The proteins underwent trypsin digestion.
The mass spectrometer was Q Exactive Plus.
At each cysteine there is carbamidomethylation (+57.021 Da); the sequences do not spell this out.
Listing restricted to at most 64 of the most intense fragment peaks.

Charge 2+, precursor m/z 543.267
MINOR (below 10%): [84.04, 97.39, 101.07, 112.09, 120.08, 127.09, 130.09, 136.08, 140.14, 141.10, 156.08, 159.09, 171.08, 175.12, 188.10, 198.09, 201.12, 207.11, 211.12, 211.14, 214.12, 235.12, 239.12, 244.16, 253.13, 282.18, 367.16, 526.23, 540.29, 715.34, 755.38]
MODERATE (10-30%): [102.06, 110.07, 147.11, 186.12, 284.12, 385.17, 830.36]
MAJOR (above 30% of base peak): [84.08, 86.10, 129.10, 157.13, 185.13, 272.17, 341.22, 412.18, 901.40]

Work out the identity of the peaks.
[(147.11, "y1+"), (244.16, "y2+"), (341.22, "y3+"), (715.34, "y6+"), (830.36, "y7+"), (901.40, "y8+"), (185.13, "b2+"), (129.10, "y1-H2O+"), (130.09, "y1-NH3+"), (157.13, "a2+"), (84.08, "immonium K-NH3"), (86.10, "immonium L/I")]

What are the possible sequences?
AIADDCVPPK [almost certain, 99%]

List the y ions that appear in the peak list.
y1, y2, y3, y6, y7 and y8.

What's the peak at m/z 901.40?
The peak at m/z 901.40 comes from y8+, that is, the last 8 residues (ADDCVPPK), charge 1+.

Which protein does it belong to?
Programmed cell death protein 4 (NEZAVI_LOCUS9859, A0A9P0HEV2), residues 238 to 247.